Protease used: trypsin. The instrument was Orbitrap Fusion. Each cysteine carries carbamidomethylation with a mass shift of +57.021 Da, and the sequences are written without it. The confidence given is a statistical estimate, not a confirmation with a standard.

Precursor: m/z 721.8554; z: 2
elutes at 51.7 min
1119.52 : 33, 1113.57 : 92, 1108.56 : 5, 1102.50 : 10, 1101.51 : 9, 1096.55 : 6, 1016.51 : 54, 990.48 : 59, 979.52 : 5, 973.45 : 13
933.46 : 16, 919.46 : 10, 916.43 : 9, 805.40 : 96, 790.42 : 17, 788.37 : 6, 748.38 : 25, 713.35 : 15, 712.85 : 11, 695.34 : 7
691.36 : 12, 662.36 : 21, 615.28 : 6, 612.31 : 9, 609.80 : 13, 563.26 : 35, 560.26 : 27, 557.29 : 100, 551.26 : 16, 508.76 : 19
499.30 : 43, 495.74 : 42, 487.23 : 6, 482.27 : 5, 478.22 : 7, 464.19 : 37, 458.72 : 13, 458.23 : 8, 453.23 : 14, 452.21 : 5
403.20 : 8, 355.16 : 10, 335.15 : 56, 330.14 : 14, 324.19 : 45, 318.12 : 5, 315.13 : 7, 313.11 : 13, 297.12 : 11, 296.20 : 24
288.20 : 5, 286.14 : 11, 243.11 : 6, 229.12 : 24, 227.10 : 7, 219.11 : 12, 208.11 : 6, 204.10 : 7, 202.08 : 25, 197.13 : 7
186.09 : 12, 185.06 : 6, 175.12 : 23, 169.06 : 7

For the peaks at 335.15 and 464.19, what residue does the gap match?
Taking the difference yields 129.04, in agreement with glutamate (E), residue mass 129.04.

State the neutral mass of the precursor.
Using (m/z − 1.00728) × 2, the mass is 1441.696 Da.

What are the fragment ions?
- y1, 175.12
- y2, 335.15
- y3, 464.19
- y4, 563.26
- y5, 691.36
- y6, 748.38
- y7, 805.40
- y7²⁺, 403.20
- y8, 933.46
- y9, 990.48
- y9²⁺, 495.74
- y10, 1119.52
- y10²⁺, 560.26
- y11²⁺, 609.80
- b3, 324.19
- b4, 453.23
- b7, 695.34
- b10, 979.52
- b11, 1108.56
- y2-NH3, 318.12
- y7-NH3, 788.37
- y8-NH3, 916.43
- y8-H2O²⁺, 458.23
- y8-NH3²⁺, 458.72
- y9-NH3, 973.45
- y9-NH3²⁺, 487.23
- y10-H2O, 1101.51
- y10-NH3, 1102.50
- y10-H2O²⁺, 551.26
- a2, 197.13
- a3, 296.20
- precursor-H2O²⁺, 712.85
- precursor-NH3²⁺, 713.35
- int. GQ, 186.09
- int. VE, 229.12
- int. GQG, 243.11
- int. VEG, 286.14
- int. EGQ-H2O, 297.12
- int. EGQ, 315.13

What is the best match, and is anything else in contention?
(-17.03)-QLVEGQGGKVECR
Est. probability: 0.99
Probable second peptide in the scan: SNQPPEQYPLNR, charge 2, m/z 721.85; its peaks: b2 202.08, b3 330.14, y4 499.30, y5 662.36, y6 790.42, y7 919.46, y8 1016.51, y9 1113.57